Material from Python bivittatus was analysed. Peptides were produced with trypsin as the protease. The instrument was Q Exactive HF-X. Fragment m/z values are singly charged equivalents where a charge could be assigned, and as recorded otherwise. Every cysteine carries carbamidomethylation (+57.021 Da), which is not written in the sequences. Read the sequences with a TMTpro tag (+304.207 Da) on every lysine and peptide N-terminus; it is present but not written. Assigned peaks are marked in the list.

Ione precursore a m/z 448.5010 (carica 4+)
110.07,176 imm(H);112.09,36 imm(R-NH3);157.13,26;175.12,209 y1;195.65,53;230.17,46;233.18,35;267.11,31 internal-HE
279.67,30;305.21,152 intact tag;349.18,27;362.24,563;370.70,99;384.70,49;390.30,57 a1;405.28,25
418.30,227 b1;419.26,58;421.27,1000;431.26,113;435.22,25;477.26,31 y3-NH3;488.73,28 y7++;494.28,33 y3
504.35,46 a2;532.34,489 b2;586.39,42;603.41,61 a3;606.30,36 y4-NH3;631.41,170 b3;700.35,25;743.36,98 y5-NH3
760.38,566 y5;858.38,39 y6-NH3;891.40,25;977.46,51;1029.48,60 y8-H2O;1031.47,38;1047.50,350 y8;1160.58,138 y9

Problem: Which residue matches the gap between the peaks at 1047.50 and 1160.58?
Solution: Gap: 113.08 | Match: leucine or isoleucine (L/I) | Residue mass: 113.08

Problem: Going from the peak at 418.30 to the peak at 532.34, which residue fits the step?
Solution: The residue matching the gap of 114.04 is asparagine (N), residue mass 114.04.

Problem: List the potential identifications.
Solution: LNVIATDHEYRR [99%]

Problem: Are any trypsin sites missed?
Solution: The missed-cleavage count is 1, with no cut after R11.

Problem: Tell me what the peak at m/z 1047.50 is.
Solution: mz=1047.50; ion=y8; description=the last 8 residues (ATDHEYRR), charge 1+